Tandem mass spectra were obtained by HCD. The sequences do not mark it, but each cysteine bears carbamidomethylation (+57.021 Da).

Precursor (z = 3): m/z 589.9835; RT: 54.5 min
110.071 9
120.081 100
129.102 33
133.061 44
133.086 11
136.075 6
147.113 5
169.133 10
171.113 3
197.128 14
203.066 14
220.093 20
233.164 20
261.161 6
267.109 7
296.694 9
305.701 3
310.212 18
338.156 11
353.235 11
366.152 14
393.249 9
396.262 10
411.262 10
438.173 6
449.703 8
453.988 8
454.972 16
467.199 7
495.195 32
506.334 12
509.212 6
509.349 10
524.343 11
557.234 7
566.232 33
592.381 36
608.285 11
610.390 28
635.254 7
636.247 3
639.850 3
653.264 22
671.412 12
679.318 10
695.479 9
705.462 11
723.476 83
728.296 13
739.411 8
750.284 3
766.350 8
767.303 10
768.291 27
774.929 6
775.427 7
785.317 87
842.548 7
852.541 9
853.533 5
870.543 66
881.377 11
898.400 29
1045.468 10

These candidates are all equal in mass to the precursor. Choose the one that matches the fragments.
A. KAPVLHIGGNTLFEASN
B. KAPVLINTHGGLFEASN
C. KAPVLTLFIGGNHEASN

Answer C: KAPVLTLFIGGNHEASN. Match counts for b and y ions: 6 for A, 6 for B and 16 for C.

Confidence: firm
Fragment ions:
- y1, 133.061
- y2, 220.093
- y5, 557.234
- y7, 728.296
- y8, 785.317
- y9, 898.400
- y9 2+, 449.703
- y10, 1045.468
- b4, 396.262
- b5, 509.349
- b6, 610.390
- b6 2+, 305.701
- b7, 723.476
- b8, 870.543
- b14 2+, 739.411
- b15 2+, 774.929
- y2-NH3, 203.066
- y6-H2O, 653.264
- y8-H2O, 767.303
- y8-NH3, 768.291
- y9-NH3, 881.377
- b6-H2O, 592.381
- b6-H2O 2+, 296.694
- b7-H2O, 705.462
- b7-H2O 2+, 353.235
- b8-H2O, 852.541
- a7, 695.479
- a8, 842.548
- internal PV-CO, 169.133
- internal IG, 171.113
- internal PV, 197.128
- internal LF-CO, 233.164
- internal LF, 261.161
- internal HE, 267.109
- internal PVL, 310.212
- internal GGNH, 366.152
- internal PVLT, 411.262
- internal GNHE, 438.173
- internal PVLTL, 524.343
- internal PVLTLF, 671.412
- immonium H, 110.071
- immonium F, 120.081
- b15 2+ isotope, 775.427